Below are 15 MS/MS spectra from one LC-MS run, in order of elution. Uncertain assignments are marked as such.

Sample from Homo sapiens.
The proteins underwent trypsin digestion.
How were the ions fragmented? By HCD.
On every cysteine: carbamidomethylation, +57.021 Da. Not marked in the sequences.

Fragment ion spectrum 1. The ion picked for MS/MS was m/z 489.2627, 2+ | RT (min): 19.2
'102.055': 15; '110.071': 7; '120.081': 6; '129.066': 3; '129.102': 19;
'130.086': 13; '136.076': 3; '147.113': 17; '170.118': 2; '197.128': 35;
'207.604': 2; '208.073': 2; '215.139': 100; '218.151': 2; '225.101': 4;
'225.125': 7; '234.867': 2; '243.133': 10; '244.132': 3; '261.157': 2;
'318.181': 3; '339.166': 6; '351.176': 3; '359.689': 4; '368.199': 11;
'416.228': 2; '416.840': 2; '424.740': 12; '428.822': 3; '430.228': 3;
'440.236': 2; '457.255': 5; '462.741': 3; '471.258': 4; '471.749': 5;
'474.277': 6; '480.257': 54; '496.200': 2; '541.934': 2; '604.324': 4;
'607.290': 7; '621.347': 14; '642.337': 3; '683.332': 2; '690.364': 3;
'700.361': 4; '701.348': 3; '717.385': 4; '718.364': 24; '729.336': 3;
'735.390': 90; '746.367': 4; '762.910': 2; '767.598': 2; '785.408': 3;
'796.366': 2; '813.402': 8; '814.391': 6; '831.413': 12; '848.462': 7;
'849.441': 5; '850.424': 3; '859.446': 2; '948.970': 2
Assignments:
- y1 +K, 147.113
- y2 +N, 261.157
- y3 +G, 318.181
- y4 +R, 474.277
- y5 +F, 621.347
- y6 +N, 735.390
- y6 2+, 368.199
- y7 2+ +I, 424.740
- b2 +EI, 243.133
- b7, 831.413
- y1-H2O, 129.102
- y1-NH3, 130.086
- y2-NH3, 244.132
- y4-NH3, 457.255
- y5-NH3, 604.324
- y6-NH3, 718.364
- y6-NH3 2+, 359.689
- y7-NH3 2+, 416.228
- b2-H2O, 225.125
- b3-H2O, 339.166
- b5-H2O, 642.337
- b7-H2O, 813.402
- b7-NH3, 814.391
- a1, 102.055
- a2, 215.139
- precursor-H2O 2+, 480.257
- imm F, 120.081
Likeliest peptide: EINFRGNK (0.99)

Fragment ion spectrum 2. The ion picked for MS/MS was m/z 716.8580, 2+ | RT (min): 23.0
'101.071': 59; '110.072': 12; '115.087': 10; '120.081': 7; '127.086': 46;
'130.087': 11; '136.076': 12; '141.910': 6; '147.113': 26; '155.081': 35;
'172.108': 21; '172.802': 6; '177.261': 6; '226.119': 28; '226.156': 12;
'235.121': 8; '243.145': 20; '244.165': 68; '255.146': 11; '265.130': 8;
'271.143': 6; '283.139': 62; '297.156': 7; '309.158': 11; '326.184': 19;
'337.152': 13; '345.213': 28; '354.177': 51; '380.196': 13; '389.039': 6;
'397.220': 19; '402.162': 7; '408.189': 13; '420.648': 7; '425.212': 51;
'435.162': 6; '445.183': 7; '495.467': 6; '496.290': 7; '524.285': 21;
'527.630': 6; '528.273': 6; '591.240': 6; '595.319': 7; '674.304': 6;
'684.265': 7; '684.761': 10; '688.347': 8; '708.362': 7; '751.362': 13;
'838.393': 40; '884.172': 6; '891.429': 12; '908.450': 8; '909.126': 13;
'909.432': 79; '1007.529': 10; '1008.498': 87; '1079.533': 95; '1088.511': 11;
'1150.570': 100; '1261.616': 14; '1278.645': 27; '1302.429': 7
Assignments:
- y1 +K, 147.113
- y2 +P, 244.165
- y3 +T, 345.213
- y6 +QN(+0.98)Y, 751.362
- y7 +S, 838.393
- y8 +A, 909.432
- y9 +V, 1008.498
- y10 +A, 1079.533
- y11 +A, 1150.570
- y13 2+ +PQ, 688.347
- b2 +GP, 155.081
- b3 +Q, 283.139
- b4 +A, 354.177
- b5 +A, 425.212
- b6 +V, 524.285
- b7 +A, 595.319
- y1-NH3, 130.087
- y2-H2O, 226.156
- y12-NH3, 1261.616
- b3-H2O, 265.130
- b4-NH3, 337.152
- b5-NH3, 408.189
- a2, 127.086
- a3, 255.146
- a4, 326.184
- a5, 397.220
- a6, 496.290
- internal PQ, 226.119
- internal PQA, 297.156
- internal ASQN(+0.98), 402.162
- imm Q, 101.071
- imm Y, 136.076
Likeliest peptide: GPQAAVASQN(+0.98)YTPK (0.50); else GPQAAVASQ(+0.98)NYTPK (0.45)

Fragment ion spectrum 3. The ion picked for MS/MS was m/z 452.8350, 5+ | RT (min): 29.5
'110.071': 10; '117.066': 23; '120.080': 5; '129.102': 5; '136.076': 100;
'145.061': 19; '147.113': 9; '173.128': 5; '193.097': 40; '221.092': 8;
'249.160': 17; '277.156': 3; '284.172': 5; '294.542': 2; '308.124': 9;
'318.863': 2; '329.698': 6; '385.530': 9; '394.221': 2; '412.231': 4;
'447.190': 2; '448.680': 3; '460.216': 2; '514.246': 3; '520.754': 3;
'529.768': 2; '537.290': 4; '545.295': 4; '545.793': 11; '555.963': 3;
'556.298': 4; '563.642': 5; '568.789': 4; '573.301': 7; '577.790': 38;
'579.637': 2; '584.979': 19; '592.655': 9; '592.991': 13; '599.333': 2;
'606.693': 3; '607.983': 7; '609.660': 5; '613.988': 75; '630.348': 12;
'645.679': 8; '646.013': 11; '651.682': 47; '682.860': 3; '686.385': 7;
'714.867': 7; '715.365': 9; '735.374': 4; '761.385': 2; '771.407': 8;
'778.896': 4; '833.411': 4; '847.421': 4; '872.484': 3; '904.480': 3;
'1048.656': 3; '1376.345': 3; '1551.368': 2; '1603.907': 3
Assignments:
- y1 +K, 147.113
- y2 +H, 284.172
- y3 +Q, 412.231
- y9 2+, 577.790
- y9 3+, 385.530
- y13 3+, 555.963
- y14 3+ +S, 584.979
- y15 3+ +S, 613.988
- y16 3+ +L, 651.682
- b2 +SG, 145.061
- b3 +Y, 308.124
- y1-H2O, 129.102
- y3-H2O, 394.221
- y8-NH3 2+, 520.754
- y9-CH4SO 2+, 545.793
- y9-H2O 2+, 568.789
- a2, 117.066
- internal GY-CO, 193.097
- internal GY, 221.092
- internal YL-CO, 249.160
- internal YL, 277.156
- internal SSER, 460.216
- imm H, 110.071
- imm Y, 136.076
- y13 3+ M+1, 556.298
Likeliest peptide: SGYLSSERLIPQRVM(+15.99)DQHK (0.99)

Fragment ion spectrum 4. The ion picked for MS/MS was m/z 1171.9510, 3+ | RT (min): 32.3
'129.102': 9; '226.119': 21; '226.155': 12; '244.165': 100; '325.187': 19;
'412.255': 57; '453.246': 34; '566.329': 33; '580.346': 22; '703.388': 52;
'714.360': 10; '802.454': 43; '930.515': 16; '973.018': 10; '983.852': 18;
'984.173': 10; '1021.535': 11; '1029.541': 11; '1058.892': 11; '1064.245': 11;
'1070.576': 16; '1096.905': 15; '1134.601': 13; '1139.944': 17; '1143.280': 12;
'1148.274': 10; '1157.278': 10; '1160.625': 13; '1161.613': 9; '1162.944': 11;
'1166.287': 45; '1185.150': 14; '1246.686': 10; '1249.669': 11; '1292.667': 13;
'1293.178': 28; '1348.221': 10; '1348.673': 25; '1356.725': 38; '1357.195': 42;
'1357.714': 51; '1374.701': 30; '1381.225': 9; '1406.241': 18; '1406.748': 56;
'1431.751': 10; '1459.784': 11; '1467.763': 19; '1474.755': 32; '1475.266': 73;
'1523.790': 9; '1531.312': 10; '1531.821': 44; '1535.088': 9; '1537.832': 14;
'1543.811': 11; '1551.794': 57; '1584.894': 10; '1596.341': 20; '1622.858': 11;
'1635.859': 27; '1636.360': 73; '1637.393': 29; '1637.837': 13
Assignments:
- y2 +PK, 244.165
- y4 +PA, 412.255
- y6 +PA, 580.346
- y22 2+, 1070.576
- y23 2+ +Q, 1134.601
- y26 2+ +SQT, 1292.667
- y28 2+ +VQ, 1406.241
- y29 2+ +H, 1474.755
- y30 2+ +L, 1531.312
- b2 +PQ, 226.119
- b3 +V, 325.187
- b4 +Q, 453.246
- b5 +L, 566.329
- b6 +H, 703.388
- b7 +V, 802.454
- b8 +Q, 930.515
- b12, 1374.701
- b28 2+, 1467.763
- b30 2+ +PA, 1551.794
- b32 2+ +PA, 1635.859
- y1-H2O, 129.102
- y2-H2O, 226.155
- y32-NH3 2+, 1636.360
- precursor-NH3 3+, 1166.287
- y26 2+ M+1, 1293.178
- y28 2+ M+1, 1406.748
- y29 2+ M+1, 1475.266
Likeliest peptide: PQVQLHVQSQTQPVSLANTQPRGPPASSPAPAPK (0.90)

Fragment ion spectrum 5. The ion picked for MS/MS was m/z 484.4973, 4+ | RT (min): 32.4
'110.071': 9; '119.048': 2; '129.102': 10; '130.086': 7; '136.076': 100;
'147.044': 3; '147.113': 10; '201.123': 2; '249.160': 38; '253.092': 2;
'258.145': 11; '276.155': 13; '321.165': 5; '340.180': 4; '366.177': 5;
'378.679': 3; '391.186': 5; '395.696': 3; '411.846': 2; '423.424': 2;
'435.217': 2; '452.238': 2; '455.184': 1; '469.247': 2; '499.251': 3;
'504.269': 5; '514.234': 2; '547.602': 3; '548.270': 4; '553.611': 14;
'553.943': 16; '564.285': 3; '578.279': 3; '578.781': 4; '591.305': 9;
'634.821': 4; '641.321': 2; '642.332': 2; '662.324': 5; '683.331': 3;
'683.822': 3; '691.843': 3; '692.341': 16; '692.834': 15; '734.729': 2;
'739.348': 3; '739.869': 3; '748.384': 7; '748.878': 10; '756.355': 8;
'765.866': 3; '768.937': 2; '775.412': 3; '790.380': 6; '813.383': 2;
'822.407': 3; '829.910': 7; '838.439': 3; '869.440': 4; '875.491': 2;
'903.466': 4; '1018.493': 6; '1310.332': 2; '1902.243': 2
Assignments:
- y1 +K, 147.113
- y2 +E, 276.155
- y3 +D, 391.186
- y4 +I, 504.269
- y5 +H, 641.321
- y5 2+, 321.165
- y6 +D, 756.355
- y6 2+, 378.679
- y7 +I, 869.440
- y7 2+, 435.217
- y8 2+ +Q, 499.251
- y11 2+ +RNN(+0.98), 691.843
- y12 2+ +L, 748.384
- y13 2+ +Y, 829.910
- y13 3+, 553.611
- y14 3+ +L, 591.305
- b13 3+, 553.943
- y1-H2O, 129.102
- y1-NH3, 130.086
- y2-H2O, 258.145
- y11-NH3 2+, 683.331
- y12-NH3 2+, 739.869
- a2, 249.160
- internal DH, 253.092
- internal IDH, 366.177
- internal RNN(+0.98)Q, 514.234
- imm H, 110.071
- imm Y, 136.076
- y12 2+ M+1, 748.878
Likeliest peptide: YLYLRNN(+0.98)QIDHIDEK (0.40); else YLYLRN(+0.98)NQIDHIDEK (0.40); else YLYLRNNQ(+0.98)IDHIDEK (0.15)

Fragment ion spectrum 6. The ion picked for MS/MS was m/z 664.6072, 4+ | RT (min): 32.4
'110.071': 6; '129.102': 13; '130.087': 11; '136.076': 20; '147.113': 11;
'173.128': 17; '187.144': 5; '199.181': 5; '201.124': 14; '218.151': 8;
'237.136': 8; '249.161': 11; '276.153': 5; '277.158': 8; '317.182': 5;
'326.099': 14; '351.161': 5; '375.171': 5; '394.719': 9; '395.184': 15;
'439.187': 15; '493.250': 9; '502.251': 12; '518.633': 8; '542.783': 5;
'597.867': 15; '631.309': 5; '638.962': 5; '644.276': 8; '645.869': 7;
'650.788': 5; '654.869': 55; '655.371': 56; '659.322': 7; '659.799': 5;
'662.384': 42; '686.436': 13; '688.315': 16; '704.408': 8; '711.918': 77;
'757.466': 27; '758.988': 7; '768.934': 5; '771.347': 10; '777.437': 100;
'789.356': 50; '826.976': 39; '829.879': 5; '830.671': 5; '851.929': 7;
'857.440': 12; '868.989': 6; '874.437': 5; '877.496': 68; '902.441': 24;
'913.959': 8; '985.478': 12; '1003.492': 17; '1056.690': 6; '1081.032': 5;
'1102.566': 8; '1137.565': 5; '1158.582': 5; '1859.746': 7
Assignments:
- y1 +K, 147.113
- y10 2+, 597.867
- y11 2+ +E, 662.384
- y12 2+ +V, 711.918
- y13 2+ +M, 777.437
- y13 3+, 518.633
- y14 2+ +V, 826.976
- y15 2+ +T, 877.496
- b6, 688.315
- b7 +T, 789.356
- b7 2+, 395.184
- b8 +I, 902.441
- b9 +T, 1003.492
- b9 2+, 502.251
- b10 +V, 1102.566
- b18 2+, 985.478
- y1-H2O, 129.102
- y1-NH3, 130.087
- y13-NH3 2+, 768.934
- y15-NH3 2+, 868.989
- b7-H2O, 771.347
- b9-H2O 2+, 493.250
- b10-H2O 2+, 542.783
- internal TV-CO, 173.128
- internal TV, 201.124
- imm H, 110.071
Likeliest peptide: MRPSTDTITVMVENSHGLRVRKK (0.90)

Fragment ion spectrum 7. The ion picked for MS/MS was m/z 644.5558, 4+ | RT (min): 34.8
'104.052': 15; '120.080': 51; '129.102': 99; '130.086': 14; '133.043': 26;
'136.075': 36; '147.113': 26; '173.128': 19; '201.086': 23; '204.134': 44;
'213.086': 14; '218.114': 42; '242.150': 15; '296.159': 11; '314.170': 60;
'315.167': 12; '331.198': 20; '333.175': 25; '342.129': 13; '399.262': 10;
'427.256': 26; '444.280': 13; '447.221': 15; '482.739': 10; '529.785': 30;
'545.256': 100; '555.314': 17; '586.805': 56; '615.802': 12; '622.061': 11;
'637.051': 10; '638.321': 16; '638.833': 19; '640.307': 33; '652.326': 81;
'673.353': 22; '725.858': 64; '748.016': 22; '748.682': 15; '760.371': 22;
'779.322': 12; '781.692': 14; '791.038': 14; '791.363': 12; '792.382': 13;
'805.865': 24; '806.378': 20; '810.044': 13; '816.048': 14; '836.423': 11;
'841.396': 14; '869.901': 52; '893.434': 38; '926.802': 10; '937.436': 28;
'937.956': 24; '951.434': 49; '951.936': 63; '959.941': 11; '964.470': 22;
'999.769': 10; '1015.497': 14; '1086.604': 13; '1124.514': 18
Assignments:
- y1 +K, 147.113
- y2 +G, 204.134
- y3 +E, 333.175
- y5 +PD, 545.256
- y6 +K, 673.353
- y7 +Y, 836.423
- y8 +G, 893.434
- y8 2+, 447.221
- y9 +A, 964.470
- y9 2+, 482.739
- y10 +C, 1124.514
- b9 2+, 529.785
- b10 2+ +N, 586.805
- b11 2+ +M, 652.326
- b12 2+ +F, 725.858
- b13 2+ +C, 805.865
- b14 2+ +A, 841.396
- b15 2+ +G, 869.901
- b16 2+ +Y, 951.434
- b17 2+ +K, 1015.497
- b19 3+ +PD, 748.016
- b20 3+ +E, 791.038
- b21 3+ +G, 810.044
- y1-H2O, 129.102
- y1-NH3, 130.086
- y3-H2O, 315.167
- internal PD, 213.086
- internal PDE, 342.129
- imm M, 104.052
- imm F, 120.080
- imm C(cam), 133.043
- imm Y, 136.075
- b16 2+ M+1, 951.936
Likeliest peptide: DSTRIRITDNMFCAGYKPDEGK via the M+1 peak (0.90)

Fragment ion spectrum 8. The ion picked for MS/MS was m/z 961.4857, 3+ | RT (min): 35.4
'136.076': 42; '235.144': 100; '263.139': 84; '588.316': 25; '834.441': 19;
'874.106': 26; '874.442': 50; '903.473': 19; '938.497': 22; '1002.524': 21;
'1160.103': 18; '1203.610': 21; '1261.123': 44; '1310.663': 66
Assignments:
- y5, 588.316
- y16 2+, 834.441
- y18 2+ +AH, 938.497
- y19 2+ +Q, 1002.524
- y22 2+ +DTV, 1160.103
- y23 2+ +S, 1203.610
- y24 2+ +D, 1261.123
- y25 2+ +V, 1310.663
- y25 3+, 874.106
- b2 +YV, 263.139
- a2, 235.144
- imm Y, 136.076
- y25 3+ M+1, 874.442
Likeliest peptide: YVVDSDTVQAHAARAQSPTPSLPASWK (0.90)

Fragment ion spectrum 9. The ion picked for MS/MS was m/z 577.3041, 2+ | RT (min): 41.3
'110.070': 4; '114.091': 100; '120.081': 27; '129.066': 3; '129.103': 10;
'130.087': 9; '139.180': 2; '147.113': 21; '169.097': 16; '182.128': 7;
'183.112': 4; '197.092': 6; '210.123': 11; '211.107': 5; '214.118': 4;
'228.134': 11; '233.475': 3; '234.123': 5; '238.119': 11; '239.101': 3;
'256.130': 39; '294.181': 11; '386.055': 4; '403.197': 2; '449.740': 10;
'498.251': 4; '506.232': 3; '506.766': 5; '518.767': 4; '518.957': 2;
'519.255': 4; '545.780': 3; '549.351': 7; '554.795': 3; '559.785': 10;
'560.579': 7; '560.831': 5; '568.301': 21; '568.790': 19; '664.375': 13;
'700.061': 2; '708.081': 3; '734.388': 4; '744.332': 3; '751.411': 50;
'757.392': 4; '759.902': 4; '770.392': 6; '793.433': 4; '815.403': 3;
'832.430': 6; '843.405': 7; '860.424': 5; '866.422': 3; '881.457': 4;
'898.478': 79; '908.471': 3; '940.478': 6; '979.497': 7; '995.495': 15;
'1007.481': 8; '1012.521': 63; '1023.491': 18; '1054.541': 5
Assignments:
- y1 +K, 147.113
- y2 +F, 294.181
- y4 +RV, 549.351
- y5 +D, 664.375
- y6 +S, 751.411
- y7 +F, 898.478
- y7 2+, 449.740
- y8 +N, 1012.521
- y8 2+, 506.766
- b2 +(+42.01)-VN, 256.130
- b3 +F, 403.197
- b7, 860.424
- y1-H2O, 129.103
- y1-NH3, 130.087
- y6-NH3, 734.388
- y7-NH3, 881.457
- y8-NH3, 995.495
- y8-NH3 2+, 498.251
- b2-H2O, 238.119
- b2-NH3, 239.101
- b6-NH3, 744.332
- b7-NH3, 843.405
- a1, 114.091
- a2, 228.134
- a7, 832.430
- precursor-H2O 2+, 568.301
- precursor-NH3 2+, 568.790
- internal FSDR, 506.232
- imm F, 120.081
Likeliest peptide: (+42.01)-VNFSDRVFK (0.99)

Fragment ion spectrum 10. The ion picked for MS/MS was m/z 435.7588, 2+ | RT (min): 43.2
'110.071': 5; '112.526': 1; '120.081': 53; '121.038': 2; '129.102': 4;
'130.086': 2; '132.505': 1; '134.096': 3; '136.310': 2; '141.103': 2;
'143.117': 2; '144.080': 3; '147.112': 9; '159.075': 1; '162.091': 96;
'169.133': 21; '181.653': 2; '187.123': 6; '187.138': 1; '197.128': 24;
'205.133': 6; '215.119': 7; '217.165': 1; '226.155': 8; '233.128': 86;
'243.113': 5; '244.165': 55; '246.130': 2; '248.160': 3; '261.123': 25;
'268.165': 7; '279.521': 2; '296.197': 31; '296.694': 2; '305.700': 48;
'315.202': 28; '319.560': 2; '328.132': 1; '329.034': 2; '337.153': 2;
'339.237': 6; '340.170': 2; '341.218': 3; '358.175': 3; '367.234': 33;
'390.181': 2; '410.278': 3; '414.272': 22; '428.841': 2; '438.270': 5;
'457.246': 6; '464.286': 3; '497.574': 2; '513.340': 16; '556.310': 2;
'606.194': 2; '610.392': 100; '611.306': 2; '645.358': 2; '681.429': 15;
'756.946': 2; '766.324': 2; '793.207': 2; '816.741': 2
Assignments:
- y1 +K, 147.112
- y2 +P, 244.165
- y3 +A, 315.202
- y4 +V, 414.272
- y5 +V, 513.340
- y6 +P, 610.392
- y6 2+, 305.700
- y7 +A, 681.429
- y7 2+, 341.218
- b2 +(+42.01)-FA, 261.123
- b3 +P, 358.175
- b4 +V, 457.246
- b5 +V, 556.310
- y1-H2O, 129.102
- y1-NH3, 130.086
- y2-H2O, 226.155
- b2-H2O, 243.113
- a1, 162.091
- a2, 233.128
- internal PV-CO, 169.133
- internal PV, 197.128
- internal APV, 268.165
- internal PVV, 296.197
- internal APVV, 367.234
- internal PVVAP, 464.286
- imm F, 120.081
Likeliest peptide: (+42.01)-FAPVVAPK (0.99)

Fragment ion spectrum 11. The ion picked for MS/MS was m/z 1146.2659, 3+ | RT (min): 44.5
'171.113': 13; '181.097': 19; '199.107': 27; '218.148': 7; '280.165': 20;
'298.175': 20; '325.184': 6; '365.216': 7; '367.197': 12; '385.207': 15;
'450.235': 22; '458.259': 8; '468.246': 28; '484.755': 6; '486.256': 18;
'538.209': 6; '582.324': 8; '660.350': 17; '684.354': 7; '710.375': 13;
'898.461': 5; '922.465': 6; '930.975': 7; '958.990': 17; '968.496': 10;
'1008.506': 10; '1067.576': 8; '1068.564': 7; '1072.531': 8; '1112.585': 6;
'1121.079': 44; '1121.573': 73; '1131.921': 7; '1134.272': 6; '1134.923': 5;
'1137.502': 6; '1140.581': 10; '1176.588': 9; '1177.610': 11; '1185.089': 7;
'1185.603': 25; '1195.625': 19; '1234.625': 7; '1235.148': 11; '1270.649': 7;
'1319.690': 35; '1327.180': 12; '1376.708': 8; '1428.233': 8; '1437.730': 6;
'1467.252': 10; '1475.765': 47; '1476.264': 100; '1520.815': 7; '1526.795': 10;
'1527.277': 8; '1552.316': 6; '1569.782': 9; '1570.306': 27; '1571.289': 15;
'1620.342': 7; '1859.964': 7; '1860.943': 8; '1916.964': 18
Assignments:
- y2 +AK, 218.148
- y3 +F, 365.216
- y13, 1319.690
- y13 2+, 660.350
- y18, 1859.964
- y19 +G, 1916.964
- y19 2+, 958.990
- y20 2+ +V, 1008.506
- y22 2+ +GA, 1072.531
- y23 2+ +P, 1121.079
- y24 2+ +Q, 1185.089
- y25 2+ +V, 1234.625
- y27 2+ +NA, 1327.180
- y28 2+ +V, 1376.708
- y30 2+ +PT, 1475.765
- y32 2+ +ST, 1569.782
- b2 +PT, 199.107
- b3 +V, 298.175
- b4 +S, 385.207
- b5 +T, 486.256
- b7 +PT, 684.354
- b10 +VNA, 968.496
- b11 +V, 1067.576
- b12 +Q, 1195.625
- y23-NH3 2+, 1112.585
- y24-NH3 2+, 1176.588
- y30-NH3 2+, 1467.252
- b2-H2O, 181.097
- b3-H2O, 280.165
- b4-H2O, 367.197
- b5-H2O, 468.246
- b12-H2O, 1177.610
- b32-H2O 2+, 1527.277
- a2, 171.113
- a5, 458.259
- internal VQP, 325.184
- internal PTVNAV, 582.324
- y23 2+ M+1, 1121.573
- y30 2+ M+1, 1476.264
Likeliest peptide: PTVSTPTVNAVQPGAVGPSNELPGMSGRGAQLFAK via the M+1 peak (0.90)

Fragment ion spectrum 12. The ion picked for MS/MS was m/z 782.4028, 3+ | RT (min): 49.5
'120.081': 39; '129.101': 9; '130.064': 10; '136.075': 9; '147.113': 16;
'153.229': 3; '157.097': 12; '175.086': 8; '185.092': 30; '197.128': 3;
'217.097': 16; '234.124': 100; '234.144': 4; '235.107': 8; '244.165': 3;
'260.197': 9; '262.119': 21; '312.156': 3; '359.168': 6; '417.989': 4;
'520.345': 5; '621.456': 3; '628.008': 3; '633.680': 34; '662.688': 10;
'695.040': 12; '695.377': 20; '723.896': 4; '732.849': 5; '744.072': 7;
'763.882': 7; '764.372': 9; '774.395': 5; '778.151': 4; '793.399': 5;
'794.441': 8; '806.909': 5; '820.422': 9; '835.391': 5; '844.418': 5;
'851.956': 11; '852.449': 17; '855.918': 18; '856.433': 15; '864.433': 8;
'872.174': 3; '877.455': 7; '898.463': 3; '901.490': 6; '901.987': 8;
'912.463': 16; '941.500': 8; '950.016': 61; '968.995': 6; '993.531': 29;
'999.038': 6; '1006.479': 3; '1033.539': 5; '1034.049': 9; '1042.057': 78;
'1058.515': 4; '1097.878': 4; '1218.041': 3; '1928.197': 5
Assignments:
- y1 +K, 147.113
- y2 +I, 260.197
- y4 +FL, 520.345
- y14 2+, 794.441
- y15 2+ +D, 851.956
- y16 2+ +V, 901.490
- y17 2+ +P, 950.016
- y18 2+ +S, 993.531
- y18 3+, 662.688
- y19 2+ +P, 1042.057
- y19 3+, 695.040
- b2 +NF, 262.119
- b3 +P, 359.168
- y1-H2O, 129.101
- y17-NH3 2+, 941.500
- y19-NH3 2+, 1033.539
- a2, 234.124
- internal PS-CO, 157.097
- internal PS, 185.092
- internal PV, 197.128
- internal PVD, 312.156
- imm F, 120.081
- y19 3+ M+1, 695.377
- y16 2+ M+1, 901.987
- y19-NH3 2+ M+1, 1034.049
Likeliest peptide: NFPSPVDAAFRQGHNSVFLIK via the M+1 peak (0.85)

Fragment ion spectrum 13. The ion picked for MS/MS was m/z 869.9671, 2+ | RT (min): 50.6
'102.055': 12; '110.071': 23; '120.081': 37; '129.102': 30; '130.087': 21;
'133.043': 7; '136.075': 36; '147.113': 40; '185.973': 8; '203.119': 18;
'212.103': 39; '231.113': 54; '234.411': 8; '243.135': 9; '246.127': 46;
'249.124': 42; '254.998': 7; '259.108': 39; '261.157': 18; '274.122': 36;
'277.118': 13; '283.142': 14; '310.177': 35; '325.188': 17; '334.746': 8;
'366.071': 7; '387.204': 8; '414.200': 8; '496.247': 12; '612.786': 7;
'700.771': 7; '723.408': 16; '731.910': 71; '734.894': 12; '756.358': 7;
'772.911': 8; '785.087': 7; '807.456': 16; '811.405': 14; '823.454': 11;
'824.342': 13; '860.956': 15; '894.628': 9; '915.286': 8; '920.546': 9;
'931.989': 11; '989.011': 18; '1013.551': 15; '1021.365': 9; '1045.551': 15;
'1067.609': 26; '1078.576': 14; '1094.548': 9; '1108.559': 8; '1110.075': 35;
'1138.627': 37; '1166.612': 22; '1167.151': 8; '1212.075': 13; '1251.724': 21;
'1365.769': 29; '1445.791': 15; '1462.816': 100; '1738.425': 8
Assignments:
- y1 +K, 147.113
- y2 +N, 261.157
- y6, 807.456
- y7 +I, 920.546
- y8 +F, 1067.609
- y9 +A, 1138.627
- y10 +L, 1251.724
- y11 +N, 1365.769
- y12 +P, 1462.816
- y12 2+, 731.910
- b2 +(+42.01)-SF, 277.118
- y1-H2O, 129.102
- y1-NH3, 130.087
- y12-NH3, 1445.791
- y12-NH3 2+, 723.408
- b2-H2O, 259.108
- a1, 102.055
- a2, 249.124
- precursor-H2O 2+, 860.956
- internal PN, 212.103
- internal PNL, 325.188
- imm F, 120.081
- imm Y, 136.075
Likeliest peptide: (+42.01)-SFPNLAFIRLNYNK (0.99)

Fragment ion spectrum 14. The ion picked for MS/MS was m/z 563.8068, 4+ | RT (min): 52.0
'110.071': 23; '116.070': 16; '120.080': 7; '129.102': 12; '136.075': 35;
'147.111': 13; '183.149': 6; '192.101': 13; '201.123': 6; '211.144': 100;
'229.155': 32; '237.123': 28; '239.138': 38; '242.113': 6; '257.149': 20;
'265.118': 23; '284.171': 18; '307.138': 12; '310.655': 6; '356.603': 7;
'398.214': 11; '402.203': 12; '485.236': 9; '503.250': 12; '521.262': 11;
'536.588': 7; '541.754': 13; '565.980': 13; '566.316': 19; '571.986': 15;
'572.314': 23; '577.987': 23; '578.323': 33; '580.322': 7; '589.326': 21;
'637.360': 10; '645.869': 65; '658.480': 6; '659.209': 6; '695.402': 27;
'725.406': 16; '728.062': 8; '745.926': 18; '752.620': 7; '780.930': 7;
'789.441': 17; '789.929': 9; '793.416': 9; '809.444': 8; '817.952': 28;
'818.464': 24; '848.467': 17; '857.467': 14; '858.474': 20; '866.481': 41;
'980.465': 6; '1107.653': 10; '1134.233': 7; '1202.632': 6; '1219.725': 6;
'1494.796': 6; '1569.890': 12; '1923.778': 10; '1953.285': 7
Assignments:
- y1 +K, 147.111
- y2 +H, 284.171
- y3 +N, 398.214
- y7, 858.474
- y9 2+ +YR, 589.326
- y10 2+ +L, 645.869
- y11 2+ +V, 695.402
- y12 2+ +T, 745.926
- y13 2+ +S, 789.441
- y14 2+ +G, 817.952
- y15 2+ +P, 866.481
- y15 3+, 577.987
- b2 +(+42.01)-TI, 257.149
- b4 +YT, 521.262
- y1-H2O, 129.102
- y5-H2O, 580.322
- y10-NH3 2+, 637.360
- y13-NH3 2+, 780.930
- y14-NH3 2+, 809.444
- y15-H2O 2+, 857.467
- b2-H2O, 239.138
- b3-H2O, 402.203
- b4-H2O, 503.250
- a1, 116.070
- a2, 229.155
- internal TV, 201.123
- internal YT-CO, 237.123
- internal PGS, 242.113
- internal YT, 265.118
- imm H, 110.071
- imm F, 120.080
- imm Y, 136.075
- y15 3+ M+1, 578.323
Likeliest peptide: (+42.01)-TIYTPGSTVLYRIFTVNHK (0.99)

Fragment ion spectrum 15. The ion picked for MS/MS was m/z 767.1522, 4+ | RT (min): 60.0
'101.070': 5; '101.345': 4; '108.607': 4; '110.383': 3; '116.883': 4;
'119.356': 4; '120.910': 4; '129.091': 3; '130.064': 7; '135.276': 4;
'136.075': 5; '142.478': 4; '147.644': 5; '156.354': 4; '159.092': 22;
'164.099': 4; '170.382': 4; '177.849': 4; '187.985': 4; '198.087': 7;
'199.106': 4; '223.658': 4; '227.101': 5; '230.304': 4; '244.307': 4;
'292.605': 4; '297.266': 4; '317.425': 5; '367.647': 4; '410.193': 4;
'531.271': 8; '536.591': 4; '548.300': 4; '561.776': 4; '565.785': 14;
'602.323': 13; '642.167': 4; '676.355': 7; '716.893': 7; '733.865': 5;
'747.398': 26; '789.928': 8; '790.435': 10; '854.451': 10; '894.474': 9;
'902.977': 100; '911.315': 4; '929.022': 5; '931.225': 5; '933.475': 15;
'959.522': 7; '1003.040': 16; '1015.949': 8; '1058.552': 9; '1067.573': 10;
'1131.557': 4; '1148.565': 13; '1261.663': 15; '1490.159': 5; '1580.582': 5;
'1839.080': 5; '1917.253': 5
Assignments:
- y14 2+, 789.928
- y15 2+ +E, 854.451
- y16 3+ +P, 602.323
- y17 2+ +L, 959.522
- y18 2+ +S, 1003.040
- b4, 548.300
- b5 +Q, 676.355
- b6 +A, 747.398
- b7 +W, 933.475
- b8 2+ +Q, 531.271
- b9 +S, 1148.565
- b10 +L, 1261.663
- y16-NH3 2+, 894.474
- y19-NH3 2+, 1058.552
- b9-NH3, 1131.557
- b9-H2O 2+, 565.785
- internal PE-CO, 199.106
- internal PE, 227.101
- imm Q, 101.070
- imm W, 159.092
- y14 2+ M+1, 790.435
Likeliest peptide: MRFIQAWQSLPEFGITHFIARFQGGK (0.90)